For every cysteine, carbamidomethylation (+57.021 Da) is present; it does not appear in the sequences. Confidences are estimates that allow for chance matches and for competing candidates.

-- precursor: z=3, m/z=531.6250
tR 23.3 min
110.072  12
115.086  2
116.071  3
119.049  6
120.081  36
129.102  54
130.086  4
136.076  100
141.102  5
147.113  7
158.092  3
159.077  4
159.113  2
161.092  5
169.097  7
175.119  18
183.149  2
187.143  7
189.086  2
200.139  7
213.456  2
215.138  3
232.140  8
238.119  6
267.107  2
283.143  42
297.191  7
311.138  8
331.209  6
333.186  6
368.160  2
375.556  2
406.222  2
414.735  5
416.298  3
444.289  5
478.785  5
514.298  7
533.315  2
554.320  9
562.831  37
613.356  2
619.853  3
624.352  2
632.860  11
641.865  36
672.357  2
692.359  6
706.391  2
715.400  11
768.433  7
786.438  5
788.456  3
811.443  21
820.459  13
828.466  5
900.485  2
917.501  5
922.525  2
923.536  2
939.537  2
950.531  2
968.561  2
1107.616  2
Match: YFGTPAKPLRESAR, confident
PTMs: none | Calculated mass: 1591.8471 Da | Intensity explained: 67% | Backbone bonds with an ion: 9 of 13 | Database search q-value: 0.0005 | Measured neutral mass: 1591.853 Da | Order not fixed by the main ion series: P8-E11, S12-A13
Annotated peaks:
y1: 175.119
y3: 333.186
y7: 828.466
y7^2+: 414.735
y8^2+: 478.785
y9^2+: 514.298
y10^2+: 562.831
y11^2+: 613.356
y12^2+: 641.865
y13^2+: 715.400
b2: 311.138
b3: 368.160
y1-17: 158.092
y7-17: 811.443
y7-17^2+: 406.222
y8-17: 939.537
y10-17: 1107.616
y10-17^2+: 554.320
y12-18^2+: 632.860
y13-18^2+: 706.391
a2: 283.143
int PA-28: 141.102
int GT: 159.077
int PA: 169.097
int AK: 200.139
int PAK: 297.191
imm. F: 120.081
imm. Y: 136.076

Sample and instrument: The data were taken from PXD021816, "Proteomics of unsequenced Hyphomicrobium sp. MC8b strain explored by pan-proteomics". Material from Hyphomicrobium sp. MC8b was analysed. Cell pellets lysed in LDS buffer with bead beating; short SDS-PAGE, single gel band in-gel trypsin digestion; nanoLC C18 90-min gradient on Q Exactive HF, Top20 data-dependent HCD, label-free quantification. Experimental condition: strain: MC8b; material: cells; medium: mineral minimal medium; time: exponential phase; genome: PRJEB40967. Proteins were subjected to digestion with trypsin. The mass spectrometer was Q Exactive HF.